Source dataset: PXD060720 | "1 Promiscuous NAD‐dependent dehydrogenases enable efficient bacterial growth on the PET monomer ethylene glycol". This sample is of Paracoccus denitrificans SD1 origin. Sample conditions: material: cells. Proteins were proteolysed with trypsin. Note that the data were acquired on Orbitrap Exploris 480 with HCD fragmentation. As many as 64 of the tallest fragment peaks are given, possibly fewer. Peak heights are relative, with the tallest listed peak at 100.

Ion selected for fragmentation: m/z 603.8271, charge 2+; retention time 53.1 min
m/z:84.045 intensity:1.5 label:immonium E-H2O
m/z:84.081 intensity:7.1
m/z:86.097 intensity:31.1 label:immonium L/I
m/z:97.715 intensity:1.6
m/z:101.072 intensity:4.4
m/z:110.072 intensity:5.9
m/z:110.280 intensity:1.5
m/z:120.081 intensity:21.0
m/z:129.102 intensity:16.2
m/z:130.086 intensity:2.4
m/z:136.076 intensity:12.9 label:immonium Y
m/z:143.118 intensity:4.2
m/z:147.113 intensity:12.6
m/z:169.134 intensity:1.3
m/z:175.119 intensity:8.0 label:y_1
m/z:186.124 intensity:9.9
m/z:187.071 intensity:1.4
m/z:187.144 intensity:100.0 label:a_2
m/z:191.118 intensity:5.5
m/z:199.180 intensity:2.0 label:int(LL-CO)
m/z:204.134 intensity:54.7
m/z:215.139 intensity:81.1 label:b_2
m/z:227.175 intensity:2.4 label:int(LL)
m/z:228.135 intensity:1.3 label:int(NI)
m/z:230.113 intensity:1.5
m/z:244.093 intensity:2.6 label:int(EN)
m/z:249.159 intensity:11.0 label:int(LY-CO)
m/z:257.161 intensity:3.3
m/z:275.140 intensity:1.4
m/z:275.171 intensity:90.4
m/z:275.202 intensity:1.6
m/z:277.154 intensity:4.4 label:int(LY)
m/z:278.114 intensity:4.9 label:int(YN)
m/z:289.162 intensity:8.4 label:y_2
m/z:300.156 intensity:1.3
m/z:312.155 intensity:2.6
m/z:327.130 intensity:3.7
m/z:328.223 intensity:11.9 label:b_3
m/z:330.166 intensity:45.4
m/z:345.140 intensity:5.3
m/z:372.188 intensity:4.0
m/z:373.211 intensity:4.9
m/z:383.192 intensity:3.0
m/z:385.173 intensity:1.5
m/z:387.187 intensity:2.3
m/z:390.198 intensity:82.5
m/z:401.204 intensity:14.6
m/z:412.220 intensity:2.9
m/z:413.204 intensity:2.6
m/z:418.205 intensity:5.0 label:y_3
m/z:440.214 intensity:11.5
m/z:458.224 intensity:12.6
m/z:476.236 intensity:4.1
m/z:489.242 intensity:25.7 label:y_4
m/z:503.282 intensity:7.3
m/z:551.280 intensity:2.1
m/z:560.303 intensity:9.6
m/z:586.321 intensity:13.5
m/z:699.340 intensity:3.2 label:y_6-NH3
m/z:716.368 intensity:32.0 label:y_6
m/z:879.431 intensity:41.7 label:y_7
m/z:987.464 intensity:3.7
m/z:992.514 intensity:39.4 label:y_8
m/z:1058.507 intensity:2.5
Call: TLLYNIAENR
Confidence: high, 99%
Modifications: none; Monoisotopic mass: 1205.6404 Da; Mass error: -0.7 ppm; Intensity explained: 47%; Bond coverage: 7 of 9; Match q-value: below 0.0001; Protein match: Glycerol kinase (glpK, A1BAA6); Location: 187-196; Order not shown by the fragments: T1-L2, N5-I6